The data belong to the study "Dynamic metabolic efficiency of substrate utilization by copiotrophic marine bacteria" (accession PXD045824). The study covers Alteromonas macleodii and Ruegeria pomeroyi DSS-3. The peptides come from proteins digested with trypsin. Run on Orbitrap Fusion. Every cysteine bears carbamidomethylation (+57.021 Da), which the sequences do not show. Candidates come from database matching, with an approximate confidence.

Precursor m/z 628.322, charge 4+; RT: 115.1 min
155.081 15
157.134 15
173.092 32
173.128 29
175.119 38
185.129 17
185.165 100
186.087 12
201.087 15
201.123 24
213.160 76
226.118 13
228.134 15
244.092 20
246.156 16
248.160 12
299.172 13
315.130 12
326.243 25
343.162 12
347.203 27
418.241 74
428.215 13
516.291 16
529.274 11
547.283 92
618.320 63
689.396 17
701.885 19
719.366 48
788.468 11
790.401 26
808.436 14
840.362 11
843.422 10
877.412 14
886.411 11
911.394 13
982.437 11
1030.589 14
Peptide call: VILANEVTALCHGAEAAATAEATAR
P(correct): 90%
Lower-ranked matches: nothing close
Modifications: only the fixed ones | Molecular formula: C105H176N32O37S | Calculated monoisotopic mass: 2509.2595 Da | Matched intensity: 82% | Cleavages seen: 10 of 24
Labelled peaks:
155.081 15 int. TA-H2O
157.134 15 int. LA-CO
173.092 32 int. TA
173.128 29 int. VT-CO
175.119 38 y_1
185.129 17 int. LA
185.165 100 a_2
186.087 12 int. AN
201.087 15 int. AE
201.123 24 int. VT
213.160 76 b_2
226.118 13 n/a
228.134 15 n/a
244.092 20 int. NE
246.156 16 y_2
248.160 12 n/a
299.172 13 int. LAN
315.130 12 int. ANE
326.243 25 b_3
343.162 12 int. NEV
347.203 27 y_3
418.241 74 y_4
428.215 13 int. LANE
516.291 16 n/a
529.274 11 y_5-H2O
547.283 92 y_5
618.320 63 y_6
689.396 17 n/a
701.885 19 n/a
719.366 48 y_7
788.468 11 n/a
790.401 26 y_8
808.436 14 n/a
840.362 11 n/a
843.422 10 n/a
877.412 14 y_18-H2O++
886.411 11 n/a
911.394 13 n/a
982.437 11 n/a
1030.589 14 n/a